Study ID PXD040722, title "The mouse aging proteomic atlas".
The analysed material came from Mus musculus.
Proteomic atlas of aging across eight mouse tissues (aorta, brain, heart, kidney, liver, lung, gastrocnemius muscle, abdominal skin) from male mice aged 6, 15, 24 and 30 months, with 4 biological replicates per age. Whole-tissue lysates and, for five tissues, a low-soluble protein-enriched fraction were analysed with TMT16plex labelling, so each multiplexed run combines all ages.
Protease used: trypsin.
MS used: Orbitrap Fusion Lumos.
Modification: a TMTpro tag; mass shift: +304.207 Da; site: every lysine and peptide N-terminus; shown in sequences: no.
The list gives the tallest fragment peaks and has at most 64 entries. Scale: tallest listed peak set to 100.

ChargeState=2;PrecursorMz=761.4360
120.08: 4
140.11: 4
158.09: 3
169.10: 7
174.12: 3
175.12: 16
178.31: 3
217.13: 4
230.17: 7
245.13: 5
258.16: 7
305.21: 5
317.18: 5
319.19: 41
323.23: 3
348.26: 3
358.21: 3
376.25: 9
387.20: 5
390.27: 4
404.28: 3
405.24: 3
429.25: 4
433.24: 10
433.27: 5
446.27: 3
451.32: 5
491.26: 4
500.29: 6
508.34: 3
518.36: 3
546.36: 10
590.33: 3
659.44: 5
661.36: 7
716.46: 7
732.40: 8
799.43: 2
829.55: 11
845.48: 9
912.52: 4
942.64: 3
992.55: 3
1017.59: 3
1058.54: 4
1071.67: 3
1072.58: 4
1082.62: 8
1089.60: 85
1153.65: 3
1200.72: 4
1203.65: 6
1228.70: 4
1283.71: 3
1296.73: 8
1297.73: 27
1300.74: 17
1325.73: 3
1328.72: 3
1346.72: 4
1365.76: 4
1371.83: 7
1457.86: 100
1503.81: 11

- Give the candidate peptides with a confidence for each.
  AGLLGLLEEM(ox)R (prob. 0.99)

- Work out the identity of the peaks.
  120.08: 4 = none
140.11: 4 = none
158.09: 3 = y1-NH3
169.10: 7 = none
174.12: 3 = none
175.12: 16 = y1
178.31: 3 = none
217.13: 4 = none
230.17: 7 = none
245.13: 5 = none
258.16: 7 = y2-CH4SO
305.21: 5 = intact tag
317.18: 5 = none
319.19: 41 = none
323.23: 3 = none
348.26: 3 = a1
358.21: 3 = none
376.25: 9 = b1
387.20: 5 = y3-CH4SO
390.27: 4 = none
404.28: 3 = none
405.24: 3 = none
429.25: 4 = none
433.24: 10 = none
433.27: 5 = b2
446.27: 3 = none
451.32: 5 = none
491.26: 4 = none
500.29: 6 = none
508.34: 3 = none
518.36: 3 = a3
546.36: 10 = b3
590.33: 3 = none
659.44: 5 = b4
661.36: 7 = none
716.46: 7 = b5
732.40: 8 = none
799.43: 2 = y7-CH4SO
829.55: 11 = b6
845.48: 9 = none
912.52: 4 = y8-CH4SO
942.64: 3 = b7
992.55: 3 = none
1017.59: 3 = none
1058.54: 4 = none
1071.67: 3 = b8
1072.58: 4 = none
1082.62: 8 = y10-CH4SO
1089.60: 85 = y9
1153.65: 3 = none
1200.72: 4 = b9
1203.65: 6 = none
1228.70: 4 = none
1283.71: 3 = none
1296.73: 8 = none
1297.73: 27 = none
1300.74: 17 = none
1325.73: 3 = none
1328.72: 3 = none
1346.72: 4 = none
1365.76: 4 = none
1371.83: 7 = none
1457.86: 100 = none
1503.81: 11 = none